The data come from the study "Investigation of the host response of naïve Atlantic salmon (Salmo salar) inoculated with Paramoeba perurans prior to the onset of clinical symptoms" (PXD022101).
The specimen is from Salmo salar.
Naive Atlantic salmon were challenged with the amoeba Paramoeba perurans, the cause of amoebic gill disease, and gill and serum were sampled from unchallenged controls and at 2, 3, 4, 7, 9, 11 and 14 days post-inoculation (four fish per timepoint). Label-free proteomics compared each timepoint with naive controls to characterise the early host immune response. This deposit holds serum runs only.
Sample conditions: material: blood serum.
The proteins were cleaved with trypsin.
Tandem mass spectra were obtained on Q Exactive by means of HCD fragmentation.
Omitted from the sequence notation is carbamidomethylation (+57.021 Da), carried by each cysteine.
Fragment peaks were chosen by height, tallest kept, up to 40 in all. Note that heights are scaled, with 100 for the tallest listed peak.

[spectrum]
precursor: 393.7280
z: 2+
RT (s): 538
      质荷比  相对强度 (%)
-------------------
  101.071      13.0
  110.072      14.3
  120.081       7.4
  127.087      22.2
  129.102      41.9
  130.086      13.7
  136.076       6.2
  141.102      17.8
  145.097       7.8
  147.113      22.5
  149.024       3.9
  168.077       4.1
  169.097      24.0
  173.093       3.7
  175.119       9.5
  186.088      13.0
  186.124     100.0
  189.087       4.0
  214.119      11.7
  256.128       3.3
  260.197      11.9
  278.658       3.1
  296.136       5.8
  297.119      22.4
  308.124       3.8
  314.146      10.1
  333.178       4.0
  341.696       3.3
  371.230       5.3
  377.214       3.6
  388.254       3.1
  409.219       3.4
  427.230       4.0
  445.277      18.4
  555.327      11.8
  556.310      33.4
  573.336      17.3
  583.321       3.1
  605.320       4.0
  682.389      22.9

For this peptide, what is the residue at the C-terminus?
Lysine, K.

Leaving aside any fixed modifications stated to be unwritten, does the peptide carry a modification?
No, there is none to report.

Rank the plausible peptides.
NVQGQLK, 99%

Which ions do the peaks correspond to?
a2 186.124, y1-H2O 129.102, y5-NH3 556.310, y1 147.113, y4 445.277, y5 573.336, y1-NH3 130.086, int. QG 186.088, immonium Q 101.071, y2 260.197, b2 214.119, int. QGQ 314.146, y3-NH3 371.230, int. QGQL 427.230, y3 388.254, y5-NH3(2+) 278.658

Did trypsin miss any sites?
Count: 0.